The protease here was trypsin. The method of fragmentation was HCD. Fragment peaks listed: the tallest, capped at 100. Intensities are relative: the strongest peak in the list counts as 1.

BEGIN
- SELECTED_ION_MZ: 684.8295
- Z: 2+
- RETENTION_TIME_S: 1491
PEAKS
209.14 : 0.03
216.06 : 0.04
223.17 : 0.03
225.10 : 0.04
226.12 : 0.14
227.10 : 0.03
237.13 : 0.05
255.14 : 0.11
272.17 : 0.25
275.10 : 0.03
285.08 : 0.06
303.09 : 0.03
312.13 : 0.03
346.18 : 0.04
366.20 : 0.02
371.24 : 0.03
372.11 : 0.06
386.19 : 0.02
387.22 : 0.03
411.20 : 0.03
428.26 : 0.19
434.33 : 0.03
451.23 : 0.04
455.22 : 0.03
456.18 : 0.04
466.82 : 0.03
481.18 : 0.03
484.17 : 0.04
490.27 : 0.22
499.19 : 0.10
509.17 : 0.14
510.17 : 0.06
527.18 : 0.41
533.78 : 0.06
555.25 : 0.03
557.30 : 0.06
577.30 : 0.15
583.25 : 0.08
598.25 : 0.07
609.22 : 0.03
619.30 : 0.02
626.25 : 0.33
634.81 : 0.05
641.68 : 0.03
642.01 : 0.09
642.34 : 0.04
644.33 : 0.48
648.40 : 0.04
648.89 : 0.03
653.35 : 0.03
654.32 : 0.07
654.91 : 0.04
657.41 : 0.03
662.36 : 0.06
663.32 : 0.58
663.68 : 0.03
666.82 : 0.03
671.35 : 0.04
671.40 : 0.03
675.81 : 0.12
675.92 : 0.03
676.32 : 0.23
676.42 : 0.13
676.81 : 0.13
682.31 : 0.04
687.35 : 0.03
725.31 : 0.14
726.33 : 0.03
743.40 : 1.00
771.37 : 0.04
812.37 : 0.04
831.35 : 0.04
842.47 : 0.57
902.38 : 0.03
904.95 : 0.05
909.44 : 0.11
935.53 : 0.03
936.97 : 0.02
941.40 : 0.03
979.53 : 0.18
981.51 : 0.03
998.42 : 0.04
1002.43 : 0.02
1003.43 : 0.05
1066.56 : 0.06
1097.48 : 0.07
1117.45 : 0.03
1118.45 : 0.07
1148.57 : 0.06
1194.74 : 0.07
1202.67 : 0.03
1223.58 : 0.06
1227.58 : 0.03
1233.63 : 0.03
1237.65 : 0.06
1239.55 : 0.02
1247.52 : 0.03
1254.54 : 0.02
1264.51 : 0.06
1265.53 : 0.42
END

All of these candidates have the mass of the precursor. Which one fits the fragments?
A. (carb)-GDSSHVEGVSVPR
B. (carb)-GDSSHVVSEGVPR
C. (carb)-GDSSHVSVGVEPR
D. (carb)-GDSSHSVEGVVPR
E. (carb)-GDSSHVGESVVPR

Candidate B: (carb)-GDSSHVVSEGVPR. Matched ions (b and y): 16 for A, 20 for B, 16 for C, 14 for D and 16 for E.

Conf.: very high
Peaks accounted for: 209.14 [internal-HV-CO], 216.06 [b2], 225.10 [internal-SH], 237.13 [internal-HV], 255.14 [y2-NH3], 272.17 [y2], 275.10 [a3], 285.08 [b3-H2O], 303.09 [b3], 312.13 [internal-SSH], 371.24 [y3], 372.11 [b4-H2O], 411.20 [internal-SSHV], 428.26 [y4], 490.27 [y9++], 499.19 [a5], 509.17 [b5-H2O], 527.18 [b5], 533.78 [y10++], 557.30 [y5], 577.30 [y11++], 626.25 [b6], 634.81 [y12++], 644.33 [y6], 676.32 [p-NH3++], 725.31 [b7], 743.40 [y7], 842.47 [y8], 979.53 [y9], 998.42 [b10], 1066.56 [y10], 1097.48 [b11]